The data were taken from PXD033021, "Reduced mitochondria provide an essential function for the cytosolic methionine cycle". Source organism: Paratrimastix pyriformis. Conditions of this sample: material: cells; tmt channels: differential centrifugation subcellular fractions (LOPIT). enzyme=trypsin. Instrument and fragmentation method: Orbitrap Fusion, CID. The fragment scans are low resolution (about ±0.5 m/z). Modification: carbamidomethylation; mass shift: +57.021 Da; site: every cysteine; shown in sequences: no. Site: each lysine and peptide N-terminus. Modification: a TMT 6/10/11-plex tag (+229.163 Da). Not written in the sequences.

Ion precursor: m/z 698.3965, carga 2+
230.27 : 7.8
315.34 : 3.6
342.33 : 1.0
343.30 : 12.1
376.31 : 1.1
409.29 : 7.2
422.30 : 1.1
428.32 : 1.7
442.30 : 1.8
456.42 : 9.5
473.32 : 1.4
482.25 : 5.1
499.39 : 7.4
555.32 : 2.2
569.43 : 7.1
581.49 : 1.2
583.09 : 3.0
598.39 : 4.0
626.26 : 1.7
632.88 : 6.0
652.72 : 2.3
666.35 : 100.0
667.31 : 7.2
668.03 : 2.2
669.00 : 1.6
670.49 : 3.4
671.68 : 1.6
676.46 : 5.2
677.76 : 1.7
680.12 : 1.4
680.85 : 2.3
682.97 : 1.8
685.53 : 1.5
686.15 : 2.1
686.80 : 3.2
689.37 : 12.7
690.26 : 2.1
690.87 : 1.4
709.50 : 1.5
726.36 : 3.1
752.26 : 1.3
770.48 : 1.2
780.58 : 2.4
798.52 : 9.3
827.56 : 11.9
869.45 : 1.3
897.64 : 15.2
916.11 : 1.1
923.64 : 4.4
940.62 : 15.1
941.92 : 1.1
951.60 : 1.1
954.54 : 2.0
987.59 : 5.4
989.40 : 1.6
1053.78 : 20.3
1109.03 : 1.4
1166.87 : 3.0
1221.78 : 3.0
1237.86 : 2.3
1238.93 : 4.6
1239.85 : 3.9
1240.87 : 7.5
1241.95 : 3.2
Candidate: LVLAM(ox)VDFSR
Confidence: firm, 98%
Formula: C60[13C]4H107N14[15N]O17S; Precursor mass error: -0.7 ppm; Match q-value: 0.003; Taxon: Paratrimastix pyriformis; Order taken from the database: V2-L3, A4-D7, F8-S9
Peak labels:
230.27 : 7.8 (unknown)
315.34 : 3.6 (a1)
342.33 : 1.0 (unknown)
343.30 : 12.1 (b1)
376.31 : 1.1 (unknown)
409.29 : 7.2 (y3)
422.30 : 1.1 (unknown)
428.32 : 1.7 (unknown)
442.30 : 1.8 (unknown)
456.42 : 9.5 (unknown)
473.32 : 1.4 (unknown)
482.25 : 5.1 (unknown)
499.39 : 7.4 (unknown)
555.32 : 2.2 (b3)
569.43 : 7.1 (unknown)
581.49 : 1.2 (unknown)
583.09 : 3.0 (unknown)
598.39 : 4.0 (a4)
626.26 : 1.7 (unknown)
632.88 : 6.0 (unknown)
652.72 : 2.3 (unknown)
666.35 : 100.0 (unknown)
667.31 : 7.2 (unknown)
668.03 : 2.2 (unknown)
669.00 : 1.6 (unknown)
670.49 : 3.4 (unknown)
671.68 : 1.6 (unknown)
676.46 : 5.2 (unknown)
677.76 : 1.7 (unknown)
680.12 : 1.4 (unknown)
680.85 : 2.3 (unknown)
682.97 : 1.8 (unknown)
685.53 : 1.5 (unknown)
686.15 : 2.1 (unknown)
686.80 : 3.2 (unknown)
689.37 : 12.7 (parent-H2O++)
690.26 : 2.1 (unknown)
690.87 : 1.4 (unknown)
709.50 : 1.5 (unknown)
726.36 : 3.1 (unknown)
752.26 : 1.3 (unknown)
770.48 : 1.2 (unknown)
780.58 : 2.4 (unknown)
798.52 : 9.3 (unknown)
827.56 : 11.9 (unknown)
869.45 : 1.3 (unknown)
897.64 : 15.2 (unknown)
916.11 : 1.1 (unknown)
923.64 : 4.4 (unknown)
940.62 : 15.1 (unknown)
941.92 : 1.1 (unknown)
951.60 : 1.1 (unknown)
954.54 : 2.0 (unknown)
987.59 : 5.4 (b7)
989.40 : 1.6 (unknown)
1053.78 : 20.3 (y9)
1109.03 : 1.4 (unknown)
1166.87 : 3.0 (unknown)
1221.78 : 3.0 (b9)
1237.86 : 2.3 (unknown)
1238.93 : 4.6 (unknown)
1239.85 : 3.9 (unknown)
1240.87 : 7.5 (unknown)
1241.95 : 3.2 (unknown)